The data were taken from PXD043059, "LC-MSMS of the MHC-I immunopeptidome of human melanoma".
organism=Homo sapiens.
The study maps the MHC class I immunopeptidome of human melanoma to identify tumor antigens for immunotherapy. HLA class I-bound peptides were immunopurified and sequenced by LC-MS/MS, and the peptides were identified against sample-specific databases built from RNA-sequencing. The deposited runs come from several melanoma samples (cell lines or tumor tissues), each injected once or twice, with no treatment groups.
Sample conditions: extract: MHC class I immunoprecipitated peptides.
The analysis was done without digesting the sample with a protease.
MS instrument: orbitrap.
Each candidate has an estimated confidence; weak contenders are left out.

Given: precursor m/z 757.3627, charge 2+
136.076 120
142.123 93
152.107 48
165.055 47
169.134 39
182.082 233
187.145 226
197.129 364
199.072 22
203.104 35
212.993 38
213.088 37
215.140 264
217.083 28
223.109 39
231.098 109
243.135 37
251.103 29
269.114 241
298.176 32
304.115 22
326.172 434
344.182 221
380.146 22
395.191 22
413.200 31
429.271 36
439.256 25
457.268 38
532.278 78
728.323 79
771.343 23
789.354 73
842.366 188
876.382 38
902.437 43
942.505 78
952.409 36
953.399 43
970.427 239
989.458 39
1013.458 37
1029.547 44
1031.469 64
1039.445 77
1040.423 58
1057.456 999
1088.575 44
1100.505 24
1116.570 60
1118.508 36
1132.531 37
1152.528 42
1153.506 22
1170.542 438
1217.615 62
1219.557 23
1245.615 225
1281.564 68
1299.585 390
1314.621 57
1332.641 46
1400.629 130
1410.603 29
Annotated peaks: 182.082: y1, 269.114: y2, 728.323: y6, 842.366: y7, 970.427: y8, 1057.456: y9, 1170.542: y10, 1299.585: y11, 1400.629: y12, 215.140: b2, 344.182: b3, 457.268: b4, 942.505: b8, 1029.547: b9, 1116.570: b10, 1245.615: b11, 1332.641: b12, 251.103: y2-H2O, 380.146: y3-H2O, 952.409: y8-H2O, 953.399: y8-NH3, 1039.445: y9-H2O, 1040.423: y9-NH3, 1152.528: y10-H2O, 1153.506: y10-NH3, 1281.564: y11-H2O, 197.129: b2-H2O, 326.172: b3-H2O, 439.256: b4-H2O, 1314.621: b12-H2O, 187.145: a2, 429.271: a4, 1088.575: a10, 1217.615: a11, 199.072: internal-SE-H2O, 203.104: internal-TE-CO, 213.088: internal-TE-H2O, 217.083: internal-SE, 231.098: internal-TE, 243.135: internal-EL, 304.115: internal-SSE, 136.076: imm(Y)
Call: LTELSQNRSSESY
Posterior probability: 0.99
Modifications: none
Formula: C62H100N18O26
Theoretical neutral mass: 1512.7056 Da
Precursor mass error: +3.5 ppm
Bond coverage: 12 of 12
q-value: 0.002
Source protein: Vacuolar protein sorting-associated protein 8 homolog (VPS8, Q8N3P4)
Location: 1383-1395
Order taken from the database: none